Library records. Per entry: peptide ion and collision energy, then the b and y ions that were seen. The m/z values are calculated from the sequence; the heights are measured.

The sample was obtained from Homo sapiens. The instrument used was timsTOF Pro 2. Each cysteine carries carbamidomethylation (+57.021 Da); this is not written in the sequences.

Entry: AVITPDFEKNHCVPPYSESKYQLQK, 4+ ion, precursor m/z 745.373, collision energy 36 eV
284.197 411 b3
385.245 367 b4
447.756 176 y7 2+
512.277 558 y8 2+
555.793 338 y9 2+
637.325 661 y10 2+
679.377 147 y5
685.851 999 y11 2+
734.378 955 y12 2+
807.472 676 y6
863.927 426 y14 2+
894.504 588 y7
932.457 338 y15 2+
989.478 514 y16 2+
1023.547 984 y8
1053.526 147 y17 2+
1110.579 764 y9
1297.621 867 y21 2+
1370.695 323 y11
1467.748 294 y12

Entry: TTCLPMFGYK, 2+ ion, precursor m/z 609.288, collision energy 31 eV
363.133 308 b3
367.198 500 y3
514.266 248 y4
645.307 261 y5
742.359 999 y6
855.443 100 y7
1015.474 552 y8
1116.522 104 y9

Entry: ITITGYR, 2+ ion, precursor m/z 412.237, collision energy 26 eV
215.139 218 b2
395.204 871 y3
496.251 593 y4
609.336 999 y5
710.383 608 y6

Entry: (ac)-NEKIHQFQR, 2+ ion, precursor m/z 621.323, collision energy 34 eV
414.198 489 b3
578.305 999 y4
664.341 219 b5
715.363 552 y5
939.468 593 b7
956.542 489 y7

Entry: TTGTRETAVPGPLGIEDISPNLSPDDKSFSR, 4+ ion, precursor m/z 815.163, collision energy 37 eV
262.151 158 y2
312.677 398 y5 2+
409.219 158 y3
409.704 255 b8 2+
459.238 360 b9 2+
476.230 879 y8 2+
507.764 383 b10 2+
519.746 714 y9 2+
536.275 458 b11 2+
576.288 293 y10 2+
584.801 390 b12 2+
624.346 188 y5
641.344 203 b13 2+
646.315 518 b6
681.836 608 y12 2+
725.352 180 y13 2+
726.396 368 b15 2+
739.373 83 y6
747.363 421 b7
781.894 398 y14 2+
818.400 270 b8
839.408 270 y15 2+
854.400 413 y7
903.929 338 y16 2+
917.469 999 b9
948.489 278 b19 2+
951.453 240 y8
960.471 90 y17 2+
988.982 353 y18 2+
1014.521 293 b10
1038.485 188 y9
1045.524 278 y19 2+
1071.543 323 b11
1094.050 346 y20 2+
1122.561 90 y21 2+
1171.087 330 y22 2+
1281.680 285 b13
1338.701 83 b14
1362.665 90 y12
1449.697 165 y13
1578.794 75 y30 2+

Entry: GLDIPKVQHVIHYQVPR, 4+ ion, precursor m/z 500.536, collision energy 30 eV
272.172 318 y2
286.140 318 b3
371.240 428 y3
400.214 582 y6 2+
499.299 483 y4
574.820 143 y9 2+
638.849 692 y10 2+
662.362 999 y5
688.383 263 y11 2+
752.431 439 y12 2+
799.421 395 y6
800.957 560 y13 2+
912.505 571 y7
1011.573 110 y8
1148.632 220 y9
1276.691 384 y10
1375.759 329 y11

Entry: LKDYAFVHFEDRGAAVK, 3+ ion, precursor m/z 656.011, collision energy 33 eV
357.213 317 b3
388.255 134 y4
520.277 414 b4
565.291 134 y10 2+
591.314 256 b5
601.378 560 y6
614.825 731 y11 2+
688.359 366 y12 2+
716.405 268 y7
723.878 256 y13 2+
789.889 597 b13 2+
805.410 767 y14 2+
837.451 146 b7
845.448 366 y8
860.926 475 b15 2+
862.923 329 y15 2+
926.971 999 y16 2+
992.516 134 y9
1129.575 134 y10
1375.712 134 y12

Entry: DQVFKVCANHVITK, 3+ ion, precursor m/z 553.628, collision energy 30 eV
343.161 999 b3
361.245 760 y3
460.313 155 y4
471.745 619 y8 2+
490.230 155 b4
521.279 352 y9 2+
585.327 788 y10 2+
600.285 211 b10 2+
658.861 141 y11 2+
711.415 549 y6
877.424 183 b7
942.483 492 y8
1169.646 155 y10

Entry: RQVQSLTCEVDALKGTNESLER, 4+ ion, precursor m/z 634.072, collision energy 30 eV
384.235 432 b3
504.278 373 y4
512.294 164 b4
517.267 999 y9 2+
573.809 835 y10 2+
599.326 328 b5
666.841 343 y12 2+
712.410 373 b6
716.376 343 y13 2+
747.363 149 y6
813.458 164 b7
848.411 343 y7
905.432 969 y8
911.436 447 y16 2+
1033.527 432 y9

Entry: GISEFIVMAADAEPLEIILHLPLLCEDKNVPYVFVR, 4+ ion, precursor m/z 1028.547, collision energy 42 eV
258.145 298 b3
387.187 314 b4
390.724 483 y6 2+
421.256 218 y3
534.256 999 b5
561.327 411 y9 2+
647.340 749 b6
683.388 298 y5
746.408 483 b7
763.377 475 y12 2+
780.440 435 y6
819.919 362 y13 2+
877.449 596 b8
879.509 282 y7
924.987 604 y15 2+
948.486 483 b9
981.529 395 y16 2+
993.552 330 y8
1019.523 81 b10
1050.059 97 y17 2+
1075.564 354 b20 2+
1106.601 491 y18 2+
1121.647 161 y9
1163.143 653 y19 2+
1205.587 89 b12
1219.685 387 y20 2+
1237.174 218 b23 2+
1284.206 693 y21 2+
1340.748 250 y22 2+
1365.716 89 y11
1389.275 959 y23 2+
1453.796 403 y24 2+
1489.315 282 y25 2+
1544.766 89 b15
1546.828 185 y26 2+
1582.347 185 y27 2+
1617.865 354 y28 2+

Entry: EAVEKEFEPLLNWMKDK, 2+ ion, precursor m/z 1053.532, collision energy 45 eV
300.155 519 b3
390.235 538 y3
429.198 423 b4
686.336 192 b6
707.354 211 y5
821.397 403 y6
962.447 903 b8
1047.566 980 y8
1059.499 999 b9
1144.618 922 y9
1273.661 845 y10
1285.667 211 b11